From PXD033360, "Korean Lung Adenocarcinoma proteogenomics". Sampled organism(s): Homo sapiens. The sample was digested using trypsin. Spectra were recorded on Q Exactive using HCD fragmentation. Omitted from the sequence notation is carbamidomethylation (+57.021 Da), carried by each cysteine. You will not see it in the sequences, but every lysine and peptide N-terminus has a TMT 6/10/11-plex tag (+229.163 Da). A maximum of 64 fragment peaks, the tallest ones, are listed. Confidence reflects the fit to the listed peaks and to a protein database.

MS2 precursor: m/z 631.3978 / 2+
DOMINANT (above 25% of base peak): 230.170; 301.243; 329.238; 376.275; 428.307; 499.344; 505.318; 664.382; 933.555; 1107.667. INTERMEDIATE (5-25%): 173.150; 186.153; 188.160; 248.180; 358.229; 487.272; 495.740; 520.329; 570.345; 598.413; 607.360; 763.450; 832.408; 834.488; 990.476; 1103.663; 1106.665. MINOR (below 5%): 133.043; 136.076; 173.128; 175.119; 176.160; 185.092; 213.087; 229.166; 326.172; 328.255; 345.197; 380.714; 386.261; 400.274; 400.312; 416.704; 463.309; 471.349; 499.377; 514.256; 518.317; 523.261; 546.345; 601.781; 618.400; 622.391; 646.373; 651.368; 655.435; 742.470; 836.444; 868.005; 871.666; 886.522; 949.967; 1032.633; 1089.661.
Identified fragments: 376.28 (y1 +K), 463.31 (y2 +S), 520.33 (y3 +G), 607.36 (y4 +S), 664.38 (y5 +G), 763.45 (y6 +V), 834.49 (y7 +A), 933.56 (y8 +V), 329.24 (b1 +V), 428.31 (b2 +V), 499.34 (b3 +A), 598.41 (b4 +V), 655.44 (b5 +G), 742.47 (b6 +S), 886.52 (b8 +GS), 646.37 (y5-H2O), 301.24 (a1), 400.31 (a2), 471.35 (a3), 622.39 (p-H2O++), 230.17 (whole tag)
Top hit: VVAVGSGSK (confidence 99%)
Calculated mass: 1260.7807 Da | Cleavages seen: 8 of 8 | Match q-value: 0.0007 | From protein: 10 kDa heat shock protein, mitochondrial (HSPE1, P61604) | Residues the ladder does not order: none